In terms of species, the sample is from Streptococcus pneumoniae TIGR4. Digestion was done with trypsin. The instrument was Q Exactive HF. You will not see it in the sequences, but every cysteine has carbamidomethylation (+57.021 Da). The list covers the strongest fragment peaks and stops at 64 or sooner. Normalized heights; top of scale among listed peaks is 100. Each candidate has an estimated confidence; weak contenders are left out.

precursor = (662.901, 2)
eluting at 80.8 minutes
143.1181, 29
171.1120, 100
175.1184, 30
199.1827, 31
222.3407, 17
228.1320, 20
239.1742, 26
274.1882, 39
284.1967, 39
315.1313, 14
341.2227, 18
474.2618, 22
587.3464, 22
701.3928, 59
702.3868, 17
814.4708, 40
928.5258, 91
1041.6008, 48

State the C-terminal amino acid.
R, arginine.

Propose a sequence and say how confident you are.
VALLNLNLAEVR
Estimated confidence: confident, 99%

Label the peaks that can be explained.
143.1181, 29 a2
171.1120, 100 b2
175.1184, 30 y1
199.1827, 31 unknown
222.3407, 17 unknown
228.1320, 20 int LN
239.1742, 26 unknown
274.1882, 39 y2
284.1967, 39 b3
315.1313, 14 unknown
341.2227, 18 unknown
474.2618, 22 y4
587.3464, 22 y5
701.3928, 59 y6
702.3868, 17 unknown
814.4708, 40 y7
928.5258, 91 y8
1041.6008, 48 y9